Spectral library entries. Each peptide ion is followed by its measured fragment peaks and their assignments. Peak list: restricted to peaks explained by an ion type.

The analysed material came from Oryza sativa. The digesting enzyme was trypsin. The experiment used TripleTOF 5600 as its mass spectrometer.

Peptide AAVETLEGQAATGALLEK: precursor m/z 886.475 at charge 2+
242.146	14	b3
276.159	22	y2
389.240	13	y3
472.242	22	b5
502.330	16	y4
696.353	18	b7-H2O
731.437	22	y7
802.461	50	y8
873.498	29	y9
1058.585	100	y11
1170.608	22	y12-NH3
1187.639	47	y12
1300.724	18	y13
1383.719	11	b15
1401.781	25	y14
1478.781	7	b16-H2O
Conf.: 0.99